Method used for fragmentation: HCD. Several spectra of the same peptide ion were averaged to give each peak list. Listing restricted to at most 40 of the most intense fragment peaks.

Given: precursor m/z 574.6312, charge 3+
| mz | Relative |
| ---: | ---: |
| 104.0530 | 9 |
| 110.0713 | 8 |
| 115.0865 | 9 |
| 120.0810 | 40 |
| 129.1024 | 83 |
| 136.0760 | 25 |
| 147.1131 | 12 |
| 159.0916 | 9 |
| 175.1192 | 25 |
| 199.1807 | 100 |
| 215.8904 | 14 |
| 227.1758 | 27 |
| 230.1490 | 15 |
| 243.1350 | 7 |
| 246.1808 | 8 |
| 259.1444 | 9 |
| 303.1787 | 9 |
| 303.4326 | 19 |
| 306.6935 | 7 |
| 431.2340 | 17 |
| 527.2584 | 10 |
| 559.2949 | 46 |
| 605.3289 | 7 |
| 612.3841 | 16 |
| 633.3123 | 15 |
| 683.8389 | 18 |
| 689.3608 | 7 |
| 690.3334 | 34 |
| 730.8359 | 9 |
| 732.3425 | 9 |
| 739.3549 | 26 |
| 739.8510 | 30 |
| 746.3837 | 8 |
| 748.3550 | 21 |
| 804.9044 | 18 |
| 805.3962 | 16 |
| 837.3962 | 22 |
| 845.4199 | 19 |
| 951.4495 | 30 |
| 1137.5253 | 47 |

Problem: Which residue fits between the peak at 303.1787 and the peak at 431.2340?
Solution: Observed 128.0553, residue mass 128.0586, matched to glutamine (Q).

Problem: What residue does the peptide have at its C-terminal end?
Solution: That is arginine (R).

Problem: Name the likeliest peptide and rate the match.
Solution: LLETKWNFMQQQR - 99%

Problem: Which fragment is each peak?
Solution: M immonium = 104.0530 | F immonium = 120.0810 | W immonium = 159.0916 | y1 = 175.1192 | a2 = 199.1807 | b2 = 227.1758 | int. TK = 230.1490 | int. LE = 243.1350 | y2 = 303.1787 | y3 = 431.2340 | y4 = 559.2949 | y9++ = 633.3123 | y10++ = 683.8389 | y5 = 690.3334 | y11-H2O++ = 739.3549 | y11-NH3++ = 739.8510 | y11++ = 748.3550 | y12++ = 804.9044 | y12++ M+1 = 805.3962 | y6 = 837.3962 | y7 = 951.4495 | y8 = 1137.5253

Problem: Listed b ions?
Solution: b2.